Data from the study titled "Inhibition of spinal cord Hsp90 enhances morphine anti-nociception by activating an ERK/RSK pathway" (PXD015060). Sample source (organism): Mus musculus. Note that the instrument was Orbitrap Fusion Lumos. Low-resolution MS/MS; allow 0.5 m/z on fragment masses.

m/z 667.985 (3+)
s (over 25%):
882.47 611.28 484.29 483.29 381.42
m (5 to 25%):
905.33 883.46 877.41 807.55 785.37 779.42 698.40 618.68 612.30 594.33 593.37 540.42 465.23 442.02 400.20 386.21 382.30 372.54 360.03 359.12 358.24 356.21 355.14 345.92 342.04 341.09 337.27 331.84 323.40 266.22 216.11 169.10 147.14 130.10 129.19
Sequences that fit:
1) NSRPSS[+79.9663]PVNTPSSQPPAAK 65%
2) NSRPSSPVNT[+79.9663]PSSQPPAAK 20%
3) NSRPS[+79.9663]SPVNTPSSQPPAAK 15%
The doubt is over which residue is modified.
Species: Mus musculus
Neutral mass: 2000.933 Da
Peak labels for the leading candidate: [(147.14, "y1"), (355.14, "b6(2+) or b7-H3PO4(2+)"), (358.24, "b3"), (386.21, "y4"), (442.02, "y9(2+)"), (465.23, "y5-H2O"), (483.29, "y5"), (484.29, "y5 M+1"), (540.42, "y11-H2O(2+)"), (593.37, "y6-H2O"), (594.33, "y6-NH3"), (611.28, "y6 or b6-H3PO4"), (698.40, "y7"), (785.37, "y8"), (877.41, "a8"), (882.47, "y9"), (883.46, "y9 M+1"), (905.33, "b8")]